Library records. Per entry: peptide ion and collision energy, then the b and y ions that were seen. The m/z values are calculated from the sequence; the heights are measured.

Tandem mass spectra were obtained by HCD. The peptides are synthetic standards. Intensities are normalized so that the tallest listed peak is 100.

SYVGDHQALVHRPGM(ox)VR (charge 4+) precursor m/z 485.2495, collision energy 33
- 175.119; I=8 (y1)
- 251.103; I=20 (b2)
- 421.223; I=4 (y3)
- 427.240; I=3 (y11³⁺)
- 434.732; I=4 (y7²⁺)
- 472.926; I=21 (y12³⁺)
- 484.266; I=5 (y8²⁺)
- 511.269; I=8 (y13³⁺)
- 530.276; I=50 (y14³⁺)
- 540.808; I=7 (y9²⁺)
- 563.298; I=100 (y15³⁺)
- 576.327; I=20 (y10²⁺)
- 604.296; I=4 (b11²⁺)
- 617.653; I=5 (y16³⁺)
- 640.356; I=18 (y11²⁺)
- 708.886; I=4 (y12²⁺)
- 794.910; I=5 (y14²⁺)

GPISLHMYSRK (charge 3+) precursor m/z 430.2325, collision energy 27
- 147.113; I=2 (y1)
- 155.081; I=33 (b2)
- 268.166; I=3 (b3)
- 303.174; I=1 (b6²⁺)
- 342.679; I=4 (y5²⁺)
- 355.198; I=1 (b4)
- 390.246; I=4 (y3)
- 450.226; I=1 (b8²⁺)
- 467.750; I=12 (y7²⁺)
- 511.266; I=83 (y8²⁺)
- 553.309; I=17 (y4)
- 567.808; I=100 (y9²⁺)
- 605.341; I=1 (b6)
- 616.334; I=4 (y10²⁺)
- 684.350; I=26 (y5)
- 821.409; I=10 (y6)
- 934.493; I=1 (y7)
- 1021.525; I=1 (y8)

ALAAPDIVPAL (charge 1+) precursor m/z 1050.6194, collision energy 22
- 256.166; I=1 (b3)
- 300.192; I=3 (y3)
- 327.203; I=2 (b4)
- 399.260; I=3 (y4)
- 424.255; I=1 (b5)
- 512.344; I=1 (y5)
- 539.282; I=2 (b6)
- 652.366; I=15 (b7)
- 724.424; I=14 (y7)
- 751.435; I=100 (b8)
- 795.461; I=4 (y8)
- 848.488; I=2 (b9)
- 866.498; I=2 (y9)
- 919.525; I=5 (b10)

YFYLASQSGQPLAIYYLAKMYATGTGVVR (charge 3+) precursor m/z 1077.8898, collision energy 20
- 175.119; I=10 (y1)
- 311.139; I=52 (b2)
- 474.202; I=100 (b3)
- 587.286; I=49 (b4)
- 658.324; I=67 (b5)
- 683.879; I=7 (y13²⁺)
- 689.394; I=5 (y7)
- 745.356; I=30 (b6)
- 760.431; I=7 (y8)
- 846.943; I=13 (y15²⁺)
- 873.414; I=35 (b7)
- 903.485; I=6 (y16²⁺)
- 923.495; I=18 (y9)
- 939.003; I=7 (y17²⁺)
- 960.446; I=27 (b8)
- 1017.468; I=6 (b9)
- 1044.072; I=93 (y19²⁺)
- 1054.535; I=15 (y10)
- 1089.567; I=5 (b19²⁺)
- 1108.101; I=15 (y20²⁺)
- 1136.612; I=70 (y21²⁺)
- 1145.526; I=28 (b10)
- 1180.128; I=95 (y22²⁺)
- 1182.630; I=5 (y11)
- 1236.619; I=15 (b21²⁺)
- 1244.157; I=39 (y23²⁺)
- 1253.667; I=5 (y12)
- 1287.673; I=88 (y24²⁺)
- 1322.661; I=10 (b23²⁺)
- 1323.191; I=60 (y25²⁺)
- 1379.734; I=21 (y26²⁺)
- 1529.814; I=6 (y14)

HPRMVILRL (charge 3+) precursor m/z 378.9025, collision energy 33
- 132.102; I=3 (y1)
- 196.114; I=5 (b3²⁺)
- 235.119; I=3 (b2)
- 261.634; I=1 (b4²⁺)
- 288.203; I=7 (y2)
- 311.168; I=2 (b5²⁺)
- 367.710; I=3 (b6²⁺)
- 391.220; I=1 (b3)
- 401.287; I=14 (y3)
- 424.252; I=2 (b7²⁺)
- 450.794; I=4 (y7²⁺)
- 499.321; I=100 (y8²⁺)
- 514.371; I=11 (y4)
- 522.261; I=1 (b4)
- 613.440; I=7 (y5)
- 621.329; I=2 (b5)
- 734.413; I=1 (b6)
- 744.480; I=13 (y6)

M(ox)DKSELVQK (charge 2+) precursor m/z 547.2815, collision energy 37
- 147.113; I=100 (y1)
- 263.070; I=33 (b2)
- 275.171; I=57 (y2)
- 360.665; I=9 (b6²⁺)
- 374.240; I=33 (y3)
- 391.165; I=27 (b3)
- 416.250; I=20 (y7²⁺)
- 473.764; I=11 (y8²⁺)
- 478.197; I=15 (b4)
- 487.324; I=27 (y4)
- 607.239; I=59 (b5)
- 616.366; I=19 (y5)
- 703.398; I=96 (y6)
- 720.323; I=98 (b6)
- 819.392; I=50 (b7)
- 831.493; I=30 (y7)
- 946.520; I=18 (y8)

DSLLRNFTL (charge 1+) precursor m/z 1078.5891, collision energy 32
- 316.150; I=12 (b3)
- 429.234; I=5 (b4)
- 585.336; I=18 (b5)
- 650.362; I=3 (y5)
- 699.378; I=4 (b6)
- 763.446; I=3 (y6)
- 846.447; I=4 (b7)
- 947.495; I=5 (b8)
- 963.562; I=100 (y8)

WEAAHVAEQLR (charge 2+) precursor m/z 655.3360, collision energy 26
- 175.119; I=11 (y1)
- 288.203; I=3 (y2)
- 316.129; I=37 (b2)
- 387.166; I=35 (b3)
- 416.262; I=11 (y3)
- 426.738; I=38 (y7²⁺)
- 458.203; I=13 (b4)
- 462.257; I=21 (y8²⁺)
- 497.775; I=100 (y9²⁺)
- 511.738; I=1 (b9²⁺)
- 545.304; I=13 (y4)
- 562.296; I=33 (y10²⁺)
- 568.280; I=3 (b10²⁺)
- 595.262; I=29 (b5)
- 616.341; I=69 (y5)
- 694.331; I=27 (b6)
- 715.410; I=52 (y6)
- 765.368; I=5 (b7)
- 852.469; I=47 (y7)
- 894.410; I=4 (b8)
- 923.506; I=17 (y8)
- 994.543; I=30 (y9)
- 1022.469; I=2 (b9)
- 1123.585; I=4 (y10)
- 1135.553; I=3 (b10)